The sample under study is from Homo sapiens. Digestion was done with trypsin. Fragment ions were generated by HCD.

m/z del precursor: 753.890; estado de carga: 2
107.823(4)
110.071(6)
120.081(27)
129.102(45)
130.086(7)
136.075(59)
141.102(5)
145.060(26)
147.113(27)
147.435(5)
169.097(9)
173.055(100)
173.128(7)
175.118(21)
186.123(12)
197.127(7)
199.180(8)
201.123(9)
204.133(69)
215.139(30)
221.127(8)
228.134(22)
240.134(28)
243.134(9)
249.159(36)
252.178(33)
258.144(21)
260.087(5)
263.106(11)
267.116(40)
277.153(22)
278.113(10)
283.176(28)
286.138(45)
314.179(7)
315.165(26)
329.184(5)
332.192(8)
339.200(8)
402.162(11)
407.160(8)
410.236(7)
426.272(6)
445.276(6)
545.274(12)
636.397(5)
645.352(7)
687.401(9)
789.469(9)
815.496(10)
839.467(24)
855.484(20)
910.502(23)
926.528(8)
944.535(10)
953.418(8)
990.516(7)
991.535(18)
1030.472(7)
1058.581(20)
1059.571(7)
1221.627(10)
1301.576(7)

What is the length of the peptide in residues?
Length: 12 residues.

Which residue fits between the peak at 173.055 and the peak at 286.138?
A gap of 113.083 fits leucine or isoleucine (L/I), residue mass 113.084.

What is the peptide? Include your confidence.
[Carbamyl]-EIYNEKELLQGK (99%)

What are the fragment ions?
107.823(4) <unassigned>
110.071(6) <unassigned>
120.081(27) <unassigned>
129.102(45) <y1-H2O>
130.086(7) <y1-NH3>
136.075(59) <Imm-Y>
141.102(5) <unassigned>
145.060(26) <a1>
147.113(27) <y1>
147.435(5) <unassigned>
169.097(9) <unassigned>
173.055(100) <b1>
173.128(7) <unassigned>
175.118(21) <unassigned>
186.123(12) <y2-H2O>
197.127(7) <unassigned>
199.180(8) <unassigned>
201.123(9) <unassigned>
204.133(69) <y2>
215.139(30) <EL-CO internal>
221.127(8) <unassigned>
228.134(22) <unassigned>
240.134(28) <unassigned>
243.134(9) <EL internal>
249.159(36) <IY-CO internal>
252.178(33) <unassigned>
258.144(21) <a2>
260.087(5) <unassigned>
263.106(11) <unassigned>
267.116(40) <unassigned>
277.153(22) <IY internal>
278.113(10) <YN internal>
283.176(28) <unassigned>
286.138(45) <b2>
314.179(7) <y3-H2O>
315.165(26) <y3-NH3>
329.184(5) <unassigned>
332.192(8) <y3>
339.200(8) <unassigned>
402.162(11) <unassigned>
407.160(8) <unassigned>
410.236(7) <unassigned>
426.272(6) <unassigned>
445.276(6) <y4>
545.274(12) <unassigned>
636.397(5) <unassigned>
645.352(7) <unassigned>
687.401(9) <y6>
789.469(9) <unassigned>
815.496(10) <y7>
839.467(24) <unassigned>
855.484(20) <unassigned>
910.502(23) <unassigned>
926.528(8) <y8-H2O>
944.535(10) <y8>
953.418(8) <unassigned>
990.516(7) <unassigned>
991.535(18) <unassigned>
1030.472(7) <unassigned>
1058.581(20) <y9>
1059.571(7) <unassigned>
1221.627(10) <unassigned>
1301.576(7) <unassigned>

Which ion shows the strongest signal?
m/z: 173.055 | Ion: b1 | Description: the first residue (E), charge 1+

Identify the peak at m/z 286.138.
That peak, m/z 286.138, is b2: the first 2 residues (EI), charge 1+.